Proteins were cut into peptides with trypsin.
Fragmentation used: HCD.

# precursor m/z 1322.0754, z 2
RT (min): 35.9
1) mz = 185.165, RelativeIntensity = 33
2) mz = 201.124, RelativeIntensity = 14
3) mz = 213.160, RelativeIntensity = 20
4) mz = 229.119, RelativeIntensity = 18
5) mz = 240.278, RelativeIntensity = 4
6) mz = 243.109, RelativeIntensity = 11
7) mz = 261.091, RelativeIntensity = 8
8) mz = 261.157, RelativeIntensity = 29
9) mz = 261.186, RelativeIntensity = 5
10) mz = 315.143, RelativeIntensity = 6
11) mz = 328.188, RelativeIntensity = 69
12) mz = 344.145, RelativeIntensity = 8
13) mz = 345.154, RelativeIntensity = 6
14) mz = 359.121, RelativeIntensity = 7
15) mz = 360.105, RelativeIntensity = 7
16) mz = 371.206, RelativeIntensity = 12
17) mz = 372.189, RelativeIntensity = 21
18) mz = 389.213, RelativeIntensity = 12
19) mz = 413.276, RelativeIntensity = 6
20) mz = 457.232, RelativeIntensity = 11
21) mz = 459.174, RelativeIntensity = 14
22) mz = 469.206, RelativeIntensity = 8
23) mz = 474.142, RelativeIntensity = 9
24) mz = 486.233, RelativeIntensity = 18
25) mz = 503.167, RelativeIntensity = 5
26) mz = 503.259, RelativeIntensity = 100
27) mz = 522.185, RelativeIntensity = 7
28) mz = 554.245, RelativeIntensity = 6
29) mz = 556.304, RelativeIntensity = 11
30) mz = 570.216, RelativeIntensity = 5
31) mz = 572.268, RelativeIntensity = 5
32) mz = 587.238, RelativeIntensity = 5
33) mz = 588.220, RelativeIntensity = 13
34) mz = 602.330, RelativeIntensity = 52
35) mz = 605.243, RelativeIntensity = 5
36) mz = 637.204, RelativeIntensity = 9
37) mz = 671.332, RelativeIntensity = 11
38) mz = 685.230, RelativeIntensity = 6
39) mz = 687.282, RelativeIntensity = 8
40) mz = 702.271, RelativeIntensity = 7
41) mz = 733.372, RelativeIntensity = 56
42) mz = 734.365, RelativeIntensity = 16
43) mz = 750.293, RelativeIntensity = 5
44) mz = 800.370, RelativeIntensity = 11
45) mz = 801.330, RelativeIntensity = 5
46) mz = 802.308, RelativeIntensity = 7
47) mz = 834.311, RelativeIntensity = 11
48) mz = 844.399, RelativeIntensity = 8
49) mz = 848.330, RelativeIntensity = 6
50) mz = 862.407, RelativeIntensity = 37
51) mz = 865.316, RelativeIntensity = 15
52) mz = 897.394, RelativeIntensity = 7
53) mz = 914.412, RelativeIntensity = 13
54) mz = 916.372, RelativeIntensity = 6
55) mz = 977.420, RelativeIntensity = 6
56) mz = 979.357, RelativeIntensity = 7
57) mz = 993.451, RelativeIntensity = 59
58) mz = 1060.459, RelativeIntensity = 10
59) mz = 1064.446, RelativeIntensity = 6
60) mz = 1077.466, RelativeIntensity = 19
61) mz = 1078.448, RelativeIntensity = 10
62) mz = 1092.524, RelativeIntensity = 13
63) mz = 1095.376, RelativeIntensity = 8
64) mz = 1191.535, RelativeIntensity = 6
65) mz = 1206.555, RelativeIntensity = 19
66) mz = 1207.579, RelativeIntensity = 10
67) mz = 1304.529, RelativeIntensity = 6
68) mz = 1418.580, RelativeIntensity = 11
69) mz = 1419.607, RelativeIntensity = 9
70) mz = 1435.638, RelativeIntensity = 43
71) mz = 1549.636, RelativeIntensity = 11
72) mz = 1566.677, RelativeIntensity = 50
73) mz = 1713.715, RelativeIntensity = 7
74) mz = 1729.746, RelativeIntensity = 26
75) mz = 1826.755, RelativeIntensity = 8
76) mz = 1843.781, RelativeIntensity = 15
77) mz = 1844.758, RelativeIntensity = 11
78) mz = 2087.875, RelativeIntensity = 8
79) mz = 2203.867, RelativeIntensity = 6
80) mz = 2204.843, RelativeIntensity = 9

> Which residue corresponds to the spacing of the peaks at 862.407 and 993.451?
The spacing comes out at 131.044. That corresponds to methionine (M), residue mass 131.040.

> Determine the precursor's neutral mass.
Neutral mass = 2 × (m/z − 1.00728) = 2642.136 Da.

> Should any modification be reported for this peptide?
No, there is none to report.

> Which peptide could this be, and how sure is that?
- VIDLDDENYMNDNVMEMVNQNK - confident, 99%

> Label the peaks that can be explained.
185.165 a2; 201.124 ID-CO internal; 213.160 b2; 229.119 ID internal; 243.109 NQ internal; 261.091 ME internal; 261.157 y2; 328.188 b3; 344.145 DLD internal; 359.121 DEN internal; 360.105 DDE internal; 371.206 y3-H2O; 372.189 y3-NH3; 389.213 y3; 457.232 IDLD internal; 459.174 DLDD internal; 486.233 y4-NH3; 503.259 y4; 522.185 DENY internal; 556.304 b5; 602.330 y5; 671.332 b6; 733.372 y6; 800.370 b7; 844.399 y7-H2O; 862.407 y7; 897.394 b8-NH3; 914.412 b8; 993.451 y8; 1060.459 b9-NH3; 1077.466 b9; 1092.524 y9; 1206.555 y10; 1304.529 b11-H2O; 1435.638 y12; 1549.636 y13-NH3; 1566.677 y13; 1729.746 y14; 1826.755 y15-NH3; 1843.781 y15; 2087.875 y17

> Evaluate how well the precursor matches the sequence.
That is an error of +2.4 ppm, since the calculated m/z is 1322.0722.

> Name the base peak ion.
m/z 503.259 corresponds to y4, i.e. the last 4 residues (NQNK), charge 1+.

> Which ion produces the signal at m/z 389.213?
The signal at m/z 389.213 is annotated y3: the last 3 residues (QNK), charge 1+.